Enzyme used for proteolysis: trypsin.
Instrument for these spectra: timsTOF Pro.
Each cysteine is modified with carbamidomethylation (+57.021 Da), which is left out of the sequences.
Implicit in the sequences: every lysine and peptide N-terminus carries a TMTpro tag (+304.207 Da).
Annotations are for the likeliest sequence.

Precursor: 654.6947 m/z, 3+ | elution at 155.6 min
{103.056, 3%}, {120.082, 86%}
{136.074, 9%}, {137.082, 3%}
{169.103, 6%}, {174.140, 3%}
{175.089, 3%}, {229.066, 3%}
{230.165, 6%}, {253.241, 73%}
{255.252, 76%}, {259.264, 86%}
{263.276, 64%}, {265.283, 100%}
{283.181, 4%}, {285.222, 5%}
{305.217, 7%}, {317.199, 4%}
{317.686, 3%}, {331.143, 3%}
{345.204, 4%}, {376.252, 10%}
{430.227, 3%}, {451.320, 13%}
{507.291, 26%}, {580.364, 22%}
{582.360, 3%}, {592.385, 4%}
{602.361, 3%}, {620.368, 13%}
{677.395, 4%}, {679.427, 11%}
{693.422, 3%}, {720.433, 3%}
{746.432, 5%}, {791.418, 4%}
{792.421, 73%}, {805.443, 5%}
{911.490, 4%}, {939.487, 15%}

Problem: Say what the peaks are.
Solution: [(451.320, "y1"), (580.364, "y2"), (679.427, "y3"), (376.252, "b1"), (507.291, "b2"), (620.368, "b3"), (677.395, "b4"), (792.421, "b5"), (939.487, "b6"), (602.361, "b3-H2O"), (592.385, "a3"), (911.490, "a6"), (120.082, "immonium F")]

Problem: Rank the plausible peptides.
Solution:
1. AMLGDFVNMVEK, very high, 99%

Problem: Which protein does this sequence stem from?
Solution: 60 kDa heat shock protein, mitochondrial (HSPD1, P18687), residues 505 to 516; number of other genes with the same peptide: 2.